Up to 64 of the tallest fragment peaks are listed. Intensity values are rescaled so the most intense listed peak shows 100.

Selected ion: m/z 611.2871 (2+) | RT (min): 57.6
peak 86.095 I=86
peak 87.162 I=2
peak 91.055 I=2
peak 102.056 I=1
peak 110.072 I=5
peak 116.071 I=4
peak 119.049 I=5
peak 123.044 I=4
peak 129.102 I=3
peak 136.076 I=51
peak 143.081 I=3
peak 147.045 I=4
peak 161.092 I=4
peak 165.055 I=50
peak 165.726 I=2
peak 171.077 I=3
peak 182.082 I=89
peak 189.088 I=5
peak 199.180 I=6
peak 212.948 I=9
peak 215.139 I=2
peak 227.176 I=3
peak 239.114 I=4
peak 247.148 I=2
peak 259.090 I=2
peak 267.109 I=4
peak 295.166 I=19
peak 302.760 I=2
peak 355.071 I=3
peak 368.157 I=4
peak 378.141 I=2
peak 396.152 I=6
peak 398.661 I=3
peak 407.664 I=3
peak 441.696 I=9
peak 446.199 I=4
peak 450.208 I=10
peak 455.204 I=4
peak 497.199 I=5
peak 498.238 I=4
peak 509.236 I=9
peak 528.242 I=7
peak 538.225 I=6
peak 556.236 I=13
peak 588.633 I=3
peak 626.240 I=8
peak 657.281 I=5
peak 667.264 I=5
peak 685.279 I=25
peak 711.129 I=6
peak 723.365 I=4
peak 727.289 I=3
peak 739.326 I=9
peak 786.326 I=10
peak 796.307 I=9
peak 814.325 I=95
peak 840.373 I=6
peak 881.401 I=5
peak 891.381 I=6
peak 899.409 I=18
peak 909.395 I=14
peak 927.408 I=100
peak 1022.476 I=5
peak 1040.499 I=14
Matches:
  STETHEELLY, probability 98%
PTMs: none | Elemental formula: C53H80N12O21 | Monoisotopic mass: 1220.5561 Da | Precursor error: +2.9 ppm | Explained intensity: 78% | Cleavages seen: 6 of 9 | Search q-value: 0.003 | Source protein: NADH dehydrogenase [ubiquinone] iron-sulfur protein 8, mitochondrial (NDUFS8, O00217) | Residues: 174-183 | Measured neutral mass: 1220.560 Da
Labelled peaks: L/I immonium at 86.095; E immonium at 102.056; H immonium at 110.072; Y immonium at 136.076; a2 at 161.092; b2-H2O at 171.077; y1 at 182.082; b2 at 189.088; int. LL-CO at 199.180; int. LL at 227.176; int. TH at 239.114; int. HE at 267.109; y2 at 295.166; int. ETH at 368.157; int. HEE-H2O at 378.141; int. HEE at 396.152; b7-H2O 2+ at 398.661; b7 2+ at 407.664; b8-H2O 2+ at 455.204; int. ETHE at 497.199; int. HEEL at 509.236; a5 at 528.242; b5-H2O at 538.225; b5 at 556.236; b6-H2O at 667.264; b6 at 685.279; a7 at 786.326; b7-H2O at 796.307; b7 at 814.325; a8 at 899.409; b8-H2O at 909.395; b8 at 927.408; b9-H2O at 1022.476; b9 at 1040.499

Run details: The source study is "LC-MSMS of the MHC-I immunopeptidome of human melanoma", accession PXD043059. Organism: Homo sapiens. Sample conditions: extract: MHC class I immunoprecipitated peptides. Prep note: protease digestion skipped. Acquisition was done on orbitrap.